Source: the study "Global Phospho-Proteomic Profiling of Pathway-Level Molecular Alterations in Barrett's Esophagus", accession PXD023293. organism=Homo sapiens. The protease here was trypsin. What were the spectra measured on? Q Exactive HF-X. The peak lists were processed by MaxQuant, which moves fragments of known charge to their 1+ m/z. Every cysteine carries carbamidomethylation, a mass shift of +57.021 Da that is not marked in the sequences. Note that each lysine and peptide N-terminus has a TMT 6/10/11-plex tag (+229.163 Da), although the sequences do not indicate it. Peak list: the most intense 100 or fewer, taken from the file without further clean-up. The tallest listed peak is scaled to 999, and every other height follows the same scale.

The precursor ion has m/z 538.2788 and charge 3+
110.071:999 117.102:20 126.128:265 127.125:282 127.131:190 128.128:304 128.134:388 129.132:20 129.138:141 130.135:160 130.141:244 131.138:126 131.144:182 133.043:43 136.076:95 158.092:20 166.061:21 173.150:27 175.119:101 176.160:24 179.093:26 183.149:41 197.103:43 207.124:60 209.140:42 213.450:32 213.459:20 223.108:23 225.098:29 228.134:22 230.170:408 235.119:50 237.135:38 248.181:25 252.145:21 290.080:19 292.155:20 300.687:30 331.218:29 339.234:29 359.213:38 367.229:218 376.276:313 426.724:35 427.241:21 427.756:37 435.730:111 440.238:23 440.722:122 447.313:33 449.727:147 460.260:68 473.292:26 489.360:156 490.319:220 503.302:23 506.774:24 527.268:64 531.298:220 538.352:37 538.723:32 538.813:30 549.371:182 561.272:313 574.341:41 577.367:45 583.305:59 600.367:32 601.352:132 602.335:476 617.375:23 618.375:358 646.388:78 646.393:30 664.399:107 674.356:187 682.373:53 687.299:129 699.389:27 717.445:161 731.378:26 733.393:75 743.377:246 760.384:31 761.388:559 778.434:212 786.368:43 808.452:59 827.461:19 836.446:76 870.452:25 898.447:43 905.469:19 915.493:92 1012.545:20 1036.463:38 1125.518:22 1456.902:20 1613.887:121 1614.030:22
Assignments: 110.071 Imm-H, 126.128 reporter ion, 127.125 reporter ion, 127.131 reporter ion, 128.128 reporter ion, 128.134 reporter ion, 129.132 reporter ion, 129.138 reporter ion, 130.135 reporter ion, 130.141 reporter ion, 131.138 reporter ion, 131.144 reporter ion, 133.043 Imm-C(cam), 136.076 Imm-Y, 158.092 y_1-NH3, 175.119 y_1, 230.170 tag ion, 339.234 a_1, 367.229 b_1, 440.238 y_4, 527.268 y_5, 549.371 a_3, 577.367 b_3, 646.388 b_4-H2O, 664.399 b_4, 687.299 y_6, 786.368 y_7, 827.461 b_5, 1036.463 y_9
What it could be:
#1 HPISYVCSGAHR (very high, 99%)
Mods: only the fixed ones
Calculated monoisotopic mass: 1611.8143 Da
Error: +0.2 ppm
Bond coverage: 8 of 11
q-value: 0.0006
From protein: Uncharacterized protein C6orf132 (C6orf132, Q5T0Z8)
Position in protein: 1173-1184
Species: Homo sapiens